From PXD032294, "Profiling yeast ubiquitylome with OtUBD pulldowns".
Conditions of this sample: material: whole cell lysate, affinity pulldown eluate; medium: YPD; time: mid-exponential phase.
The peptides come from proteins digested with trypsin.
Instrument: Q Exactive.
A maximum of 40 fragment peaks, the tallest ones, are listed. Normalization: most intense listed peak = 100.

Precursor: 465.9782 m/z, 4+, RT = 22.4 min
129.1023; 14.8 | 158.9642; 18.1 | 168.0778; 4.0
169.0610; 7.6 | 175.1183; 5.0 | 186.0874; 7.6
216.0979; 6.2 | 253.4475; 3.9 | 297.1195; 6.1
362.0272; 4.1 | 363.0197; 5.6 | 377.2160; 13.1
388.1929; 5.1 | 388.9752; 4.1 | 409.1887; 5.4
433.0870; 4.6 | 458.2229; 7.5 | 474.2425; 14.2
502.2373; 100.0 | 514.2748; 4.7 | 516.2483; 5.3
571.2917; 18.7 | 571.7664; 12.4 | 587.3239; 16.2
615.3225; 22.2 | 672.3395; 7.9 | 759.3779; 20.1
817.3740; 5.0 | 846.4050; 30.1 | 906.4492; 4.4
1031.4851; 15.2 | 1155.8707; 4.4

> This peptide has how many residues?
Peptide length = 18 residues.

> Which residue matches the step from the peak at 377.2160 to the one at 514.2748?
The gap is 137.0588, which matches histidine (H), residue mass 137.0589.

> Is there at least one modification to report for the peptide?
No, there is none to report.

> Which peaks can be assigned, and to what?
175.1183 (y1 +R) | 377.2160 (y3 +TT) | 514.2748 (y4 +H) | 571.2917 (y5 +G) | 672.3395 (y6 +T) | 759.3779 (y7 +S) | 846.4050 (y8 +S) | 1031.4851 (y10 +GQ) | 516.2483 (y10 2+) | 388.1929 (b4) | 502.2373 (b5 +N) | 615.3225 (b6 +I) | 571.7664 (y11-NH3 2+) | 186.0874 (b4-NH3 2+) | 474.2425 (a5) | 587.3239 (a6) | 216.0979 (SQ internal)

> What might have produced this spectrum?
RSGSNISQGQSSTGHTTR, 0.99

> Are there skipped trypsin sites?
Missed cleavage count: 1; located after R1.